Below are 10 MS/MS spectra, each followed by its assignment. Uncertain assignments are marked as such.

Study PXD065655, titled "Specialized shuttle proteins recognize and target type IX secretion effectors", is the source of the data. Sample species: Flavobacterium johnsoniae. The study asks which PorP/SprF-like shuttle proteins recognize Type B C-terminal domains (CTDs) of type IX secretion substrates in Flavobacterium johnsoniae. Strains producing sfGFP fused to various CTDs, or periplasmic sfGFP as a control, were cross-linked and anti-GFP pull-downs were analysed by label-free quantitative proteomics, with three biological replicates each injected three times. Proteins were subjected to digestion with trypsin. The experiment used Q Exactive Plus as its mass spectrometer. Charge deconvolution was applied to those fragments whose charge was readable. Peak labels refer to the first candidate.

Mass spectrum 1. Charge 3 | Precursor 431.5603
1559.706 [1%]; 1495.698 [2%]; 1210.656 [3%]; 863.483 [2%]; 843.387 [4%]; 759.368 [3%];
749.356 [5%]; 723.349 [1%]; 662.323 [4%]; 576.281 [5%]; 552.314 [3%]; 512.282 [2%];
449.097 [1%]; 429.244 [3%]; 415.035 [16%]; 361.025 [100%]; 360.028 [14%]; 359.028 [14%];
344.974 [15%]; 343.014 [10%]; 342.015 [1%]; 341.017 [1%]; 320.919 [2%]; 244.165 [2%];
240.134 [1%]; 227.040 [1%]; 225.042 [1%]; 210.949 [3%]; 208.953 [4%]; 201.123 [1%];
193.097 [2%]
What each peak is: 240.13 is b(2)-H2O, 244.17 is y(2), 429.24 is y(4), 512.28 is y(5)-CH4SO, 552.31 is b(5)-H2O, 576.28 is y(5), 723.35 is y(6)
Peptide call: EKIQAFM(+15.99)ANPK - 0.90
Formula: C57H93N15O17S
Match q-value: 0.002
Order taken from the database: E1-A5, A8-N9, P10-K11

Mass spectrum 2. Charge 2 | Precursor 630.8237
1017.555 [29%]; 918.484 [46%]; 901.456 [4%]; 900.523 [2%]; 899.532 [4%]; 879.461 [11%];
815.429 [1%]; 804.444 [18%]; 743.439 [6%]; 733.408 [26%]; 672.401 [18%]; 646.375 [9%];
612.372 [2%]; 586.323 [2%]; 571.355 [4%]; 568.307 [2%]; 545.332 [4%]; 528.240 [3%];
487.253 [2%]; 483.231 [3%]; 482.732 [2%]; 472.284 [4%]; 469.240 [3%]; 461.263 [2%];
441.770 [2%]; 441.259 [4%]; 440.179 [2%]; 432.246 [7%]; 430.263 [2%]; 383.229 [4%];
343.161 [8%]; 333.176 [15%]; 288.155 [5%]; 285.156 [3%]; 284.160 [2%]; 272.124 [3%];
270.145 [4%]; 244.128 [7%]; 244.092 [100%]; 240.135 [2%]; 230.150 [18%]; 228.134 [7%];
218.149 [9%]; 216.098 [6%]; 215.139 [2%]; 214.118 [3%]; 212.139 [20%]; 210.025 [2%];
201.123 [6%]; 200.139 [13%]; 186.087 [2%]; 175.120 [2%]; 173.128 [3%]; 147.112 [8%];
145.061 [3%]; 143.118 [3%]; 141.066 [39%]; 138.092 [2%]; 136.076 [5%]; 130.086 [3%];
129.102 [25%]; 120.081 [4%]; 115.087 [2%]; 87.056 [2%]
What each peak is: 87.06 is imm N, 129.10 is y(1)-H2O, 130.09 is y(1)-NH3, 147.11 is y(1), 186.09 is internal NA, 200.14 is y(2)-H2O, 201.12 is y(2)-NH3, 214.12 is internal VN, 215.14 is internal TL, 216.10 is a(2), 218.15 is y(2), 244.09 is b(2), 285.16 is internal VNA, 333.18 is y(3), 343.16 is b(3), 432.25 is y(4), 440.18 is b(4)-NH3, 528.24 is b(5), 545.33 is y(5), 646.38 is y(6), 733.41 is y(7), 804.44 is y(8), 901.46 is y(9)-NH3, 918.48 is y(9), 1017.56 is y(10)
Peptide call: (+57.02)-ADVNASTLVDAK - 0.40 / AD(+57.02)VNASTLVDAK - 0.30

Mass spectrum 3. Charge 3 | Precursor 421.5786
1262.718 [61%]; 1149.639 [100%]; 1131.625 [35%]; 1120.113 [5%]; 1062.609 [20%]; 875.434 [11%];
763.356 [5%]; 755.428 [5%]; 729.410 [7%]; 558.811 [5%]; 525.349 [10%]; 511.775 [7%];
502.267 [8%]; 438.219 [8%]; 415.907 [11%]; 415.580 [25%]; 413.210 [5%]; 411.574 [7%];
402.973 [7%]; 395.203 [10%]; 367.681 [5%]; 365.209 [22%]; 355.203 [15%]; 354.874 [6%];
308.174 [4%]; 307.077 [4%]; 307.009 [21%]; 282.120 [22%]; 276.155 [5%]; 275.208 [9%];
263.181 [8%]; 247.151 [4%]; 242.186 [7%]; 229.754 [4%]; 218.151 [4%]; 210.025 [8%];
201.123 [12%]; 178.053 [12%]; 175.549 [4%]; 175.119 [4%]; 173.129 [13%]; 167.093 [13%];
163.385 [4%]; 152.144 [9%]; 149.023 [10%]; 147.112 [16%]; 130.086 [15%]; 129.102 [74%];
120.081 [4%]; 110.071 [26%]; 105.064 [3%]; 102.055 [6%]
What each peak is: nothing assigned
Peptide call: no peptide assigned

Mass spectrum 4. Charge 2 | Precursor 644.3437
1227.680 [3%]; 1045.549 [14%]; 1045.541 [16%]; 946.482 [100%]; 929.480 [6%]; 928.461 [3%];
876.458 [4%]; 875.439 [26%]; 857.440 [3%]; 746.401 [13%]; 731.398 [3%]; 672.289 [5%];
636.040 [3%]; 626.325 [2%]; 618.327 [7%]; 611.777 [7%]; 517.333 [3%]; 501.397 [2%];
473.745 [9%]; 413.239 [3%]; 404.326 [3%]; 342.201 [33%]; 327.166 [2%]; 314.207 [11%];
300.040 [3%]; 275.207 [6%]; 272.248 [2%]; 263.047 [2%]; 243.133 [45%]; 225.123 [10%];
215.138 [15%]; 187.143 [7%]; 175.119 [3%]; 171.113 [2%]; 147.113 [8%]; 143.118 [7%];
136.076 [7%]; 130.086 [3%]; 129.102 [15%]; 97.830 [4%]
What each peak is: 129.10 is y(1)-H2O, 130.09 is y(1)-NH3, 143.12 is internal VA-CO, 147.11 is y(1), 171.11 is internal VA, 215.14 is a(2), 225.12 is b(2)-H2O, 243.13 is b(2), 275.21 is y(2), 314.21 is a(3), 342.20 is b(3), 413.24 is b(4), 473.75 is y(8)²⁺, 517.33 is y(4), 746.40 is y(6), 857.44 is y(7)-H2O, 875.44 is y(7), 946.48 is y(8), 1045.55 is y(9)
Peptide call: (+27.99)-TLVAENDELKK - 0.75 / T(+27.99)LVAENDELKK - 0.10

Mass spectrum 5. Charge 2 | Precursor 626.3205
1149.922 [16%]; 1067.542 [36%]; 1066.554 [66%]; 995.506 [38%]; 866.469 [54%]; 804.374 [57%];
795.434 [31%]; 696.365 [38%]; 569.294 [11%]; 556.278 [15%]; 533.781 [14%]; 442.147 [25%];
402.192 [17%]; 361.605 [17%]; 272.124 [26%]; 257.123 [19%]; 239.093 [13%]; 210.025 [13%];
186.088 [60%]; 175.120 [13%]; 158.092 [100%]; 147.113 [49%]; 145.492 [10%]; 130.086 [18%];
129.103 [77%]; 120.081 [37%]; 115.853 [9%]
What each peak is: 158.09 is a(2), 175.12 is y(1), 186.09 is b(2), 257.12 is b(3), 272.12 is internal AAE, 533.78 is y(9)²⁺, 556.28 is b(6), 569.29 is y(10)²⁺, 696.37 is y(5), 795.43 is y(6), 866.47 is y(7), 995.51 is y(8), 1066.55 is y(9)
Peptide call: (+57.02)-GAAEAVEYTKR - 0.70

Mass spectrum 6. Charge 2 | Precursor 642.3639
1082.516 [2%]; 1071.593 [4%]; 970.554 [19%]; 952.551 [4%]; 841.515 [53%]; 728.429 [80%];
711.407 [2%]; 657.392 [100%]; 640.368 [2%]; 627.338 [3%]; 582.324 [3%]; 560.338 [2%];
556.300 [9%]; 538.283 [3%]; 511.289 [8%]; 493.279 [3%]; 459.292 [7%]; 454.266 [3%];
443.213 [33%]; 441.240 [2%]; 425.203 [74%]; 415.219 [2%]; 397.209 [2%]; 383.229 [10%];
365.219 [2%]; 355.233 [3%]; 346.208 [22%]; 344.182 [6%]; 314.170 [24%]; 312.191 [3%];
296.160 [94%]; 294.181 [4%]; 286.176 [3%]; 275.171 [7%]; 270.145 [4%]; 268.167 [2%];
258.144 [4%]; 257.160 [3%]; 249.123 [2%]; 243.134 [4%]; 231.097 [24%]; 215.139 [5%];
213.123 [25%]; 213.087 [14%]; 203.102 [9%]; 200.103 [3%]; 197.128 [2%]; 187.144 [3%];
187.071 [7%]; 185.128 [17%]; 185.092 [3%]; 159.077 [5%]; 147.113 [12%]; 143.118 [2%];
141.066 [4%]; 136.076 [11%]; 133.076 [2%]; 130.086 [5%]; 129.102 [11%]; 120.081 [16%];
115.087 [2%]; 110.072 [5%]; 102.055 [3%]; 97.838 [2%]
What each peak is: 102.06 is imm E, 129.10 is y(1)-H2O, 130.09 is y(1)-NH3, 147.11 is y(1), 185.13 is a(2), 187.14 is internal IT-CO, 197.13 is internal IT-H2O, 200.10 is internal AQ, 203.10 is internal TE-CO, 213.09 is internal TE-H2O, 213.12 is b(2), 215.14 is internal IT, 231.10 is internal TE, 243.13 is internal EI, 257.16 is y(2)-H2O, 258.14 is y(2)-NH3, 270.15 is internal APT, 275.17 is y(2), 286.18 is a(3), 294.18 is internal PTI-H2O, 296.16 is b(3)-H2O, 312.19 is internal PTI, 314.17 is b(3), 344.18 is internal ITE, 346.21 is y(3), 383.23 is internal IAPT, 415.22 is a(4), 425.20 is b(4)-H2O, 443.21 is b(4), 459.29 is y(4), 511.29 is internal PTIAQ, 538.28 is b(5)-H2O, 556.30 is b(5), 560.34 is y(5), 627.34 is b(6), 640.37 is y(6)-NH3, 657.39 is y(6), 711.41 is y(7)-NH3, 728.43 is y(7), 841.52 is y(8), 952.55 is y(9)-H2O, 970.55 is y(9)
Peptide call: (+27.99)-AITEIAPTIAQK - 0.90
Formula: C57H98N14O19
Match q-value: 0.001
Order taken from the database: A1-I2

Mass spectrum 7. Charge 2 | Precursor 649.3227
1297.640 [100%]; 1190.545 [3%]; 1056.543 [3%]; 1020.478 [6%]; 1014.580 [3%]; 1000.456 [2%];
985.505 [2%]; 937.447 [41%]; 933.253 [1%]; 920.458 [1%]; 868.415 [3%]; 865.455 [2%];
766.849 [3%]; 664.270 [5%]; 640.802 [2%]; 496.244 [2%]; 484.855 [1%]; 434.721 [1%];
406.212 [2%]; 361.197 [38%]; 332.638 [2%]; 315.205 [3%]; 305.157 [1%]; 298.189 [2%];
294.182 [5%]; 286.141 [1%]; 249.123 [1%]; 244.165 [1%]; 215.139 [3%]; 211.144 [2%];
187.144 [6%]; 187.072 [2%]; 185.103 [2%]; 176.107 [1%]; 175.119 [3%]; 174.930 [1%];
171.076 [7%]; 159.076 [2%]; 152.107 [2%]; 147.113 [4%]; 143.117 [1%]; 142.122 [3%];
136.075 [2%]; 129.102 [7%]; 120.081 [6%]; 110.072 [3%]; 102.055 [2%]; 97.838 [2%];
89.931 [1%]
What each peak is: nothing assigned
Peptide call: no peptide assigned

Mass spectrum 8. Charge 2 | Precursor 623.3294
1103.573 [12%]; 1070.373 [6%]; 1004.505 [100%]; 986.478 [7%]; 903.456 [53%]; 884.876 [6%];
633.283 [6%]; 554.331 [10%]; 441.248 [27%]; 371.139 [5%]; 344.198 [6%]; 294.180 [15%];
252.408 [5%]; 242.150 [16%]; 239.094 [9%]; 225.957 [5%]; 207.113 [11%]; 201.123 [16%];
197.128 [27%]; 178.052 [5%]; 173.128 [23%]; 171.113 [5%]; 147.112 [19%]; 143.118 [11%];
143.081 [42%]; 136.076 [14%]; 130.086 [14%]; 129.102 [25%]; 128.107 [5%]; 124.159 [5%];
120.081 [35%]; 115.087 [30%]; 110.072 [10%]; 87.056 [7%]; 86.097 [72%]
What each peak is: 86.10 is imm L/I, 115.09 is a(2), 120.08 is imm F, 129.10 is y(1)-H2O, 130.09 is y(1)-NH3, 143.08 is b(2), 143.12 is internal AV-CO, 147.11 is y(1), 171.11 is internal AV, 173.13 is internal VT-CO, 201.12 is internal VT, 242.15 is b(3), 294.18 is y(2), 441.25 is y(3), 554.33 is y(4), 903.46 is y(7), 1004.51 is y(8), 1103.57 is y(9)
Peptide call: AAVTS(+27.99)SFLFFK - 0.50 / AAVTSS(+27.99)FLFFK - 0.40

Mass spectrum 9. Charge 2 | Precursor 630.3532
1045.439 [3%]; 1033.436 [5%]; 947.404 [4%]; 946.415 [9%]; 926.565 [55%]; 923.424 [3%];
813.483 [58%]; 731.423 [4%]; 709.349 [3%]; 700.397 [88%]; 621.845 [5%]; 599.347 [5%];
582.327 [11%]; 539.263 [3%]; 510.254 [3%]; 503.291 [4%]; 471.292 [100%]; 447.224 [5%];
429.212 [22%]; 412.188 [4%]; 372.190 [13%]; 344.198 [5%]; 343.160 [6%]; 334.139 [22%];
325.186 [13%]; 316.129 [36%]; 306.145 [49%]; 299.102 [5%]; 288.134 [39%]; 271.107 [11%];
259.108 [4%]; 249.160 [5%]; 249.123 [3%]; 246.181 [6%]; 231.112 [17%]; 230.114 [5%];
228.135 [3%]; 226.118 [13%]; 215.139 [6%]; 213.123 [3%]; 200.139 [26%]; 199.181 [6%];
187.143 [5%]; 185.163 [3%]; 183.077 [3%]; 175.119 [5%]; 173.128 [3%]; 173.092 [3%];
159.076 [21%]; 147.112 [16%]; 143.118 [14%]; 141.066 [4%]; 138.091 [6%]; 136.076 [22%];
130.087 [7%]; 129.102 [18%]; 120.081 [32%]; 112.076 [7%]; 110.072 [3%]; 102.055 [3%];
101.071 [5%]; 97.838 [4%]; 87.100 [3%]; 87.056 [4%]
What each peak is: 101.07 is imm Q, 120.08 is imm F, 129.10 is y(1)-H2O, 130.09 is y(1)-NH3, 147.11 is y(1), 159.08 is a(1), 187.14 is internal IT-CO, 200.14 is internal QV-CO, 215.14 is internal IT, 226.12 is internal QP, 228.14 is internal QV, 230.11 is internal TQ, 246.18 is y(2), 306.15 is a(2), 316.13 is b(2)-H2O, 325.19 is internal PQV, 334.14 is b(2), 429.21 is b(3)-H2O, 447.22 is b(3), 471.29 is y(4), 582.33 is y(5)-NH3, 599.35 is y(5), 621.85 is parent-NH3²⁺, 700.40 is y(6), 813.48 is y(7), 926.57 is y(8)
Peptide call: E(+57.02)FLITQPQVK - 0.55 / (+57.02)-EFLITQPQVK - 0.10

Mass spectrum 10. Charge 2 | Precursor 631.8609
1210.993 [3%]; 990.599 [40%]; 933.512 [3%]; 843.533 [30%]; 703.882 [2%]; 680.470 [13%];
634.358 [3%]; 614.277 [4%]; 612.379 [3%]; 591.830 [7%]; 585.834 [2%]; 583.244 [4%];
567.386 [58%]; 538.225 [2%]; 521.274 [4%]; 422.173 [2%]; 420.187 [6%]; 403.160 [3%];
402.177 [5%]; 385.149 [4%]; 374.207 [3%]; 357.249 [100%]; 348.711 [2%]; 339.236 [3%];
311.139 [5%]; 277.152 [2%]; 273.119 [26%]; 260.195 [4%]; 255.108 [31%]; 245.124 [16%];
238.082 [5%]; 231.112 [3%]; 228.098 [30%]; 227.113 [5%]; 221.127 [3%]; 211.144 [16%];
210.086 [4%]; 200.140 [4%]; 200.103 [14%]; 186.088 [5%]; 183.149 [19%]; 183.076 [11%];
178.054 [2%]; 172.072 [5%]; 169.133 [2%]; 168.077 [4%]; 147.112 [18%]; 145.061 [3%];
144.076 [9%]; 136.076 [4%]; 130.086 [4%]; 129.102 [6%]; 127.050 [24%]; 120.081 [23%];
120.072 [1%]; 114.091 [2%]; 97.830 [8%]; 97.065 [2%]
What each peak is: 120.08 is imm F, 129.10 is y(1)-H2O, 130.09 is y(1)-NH3, 136.08 is imm Y, 144.08 is a(1), 147.11 is y(1), 172.07 is b(1), 183.15 is internal LP-CO, 211.14 is internal LP, 245.12 is a(2), 255.11 is b(2)-H2O, 260.20 is y(2), 273.12 is b(2), 277.15 is internal YL, 311.14 is internal FY, 339.24 is y(3)-H2O, 357.25 is y(3), 374.21 is internal YLP, 402.18 is b(3)-H2O, 403.16 is b(3)-NH3, 420.19 is b(3), 521.27 is internal FYLP, 567.39 is y(5), 680.47 is y(6), 843.53 is y(7), 990.60 is y(8)
Peptide call: (+57.02)-NTFYLPIPLK - 0.85
Formula: C62H95N13O15
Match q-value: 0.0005
Order taken from the database: P6-I7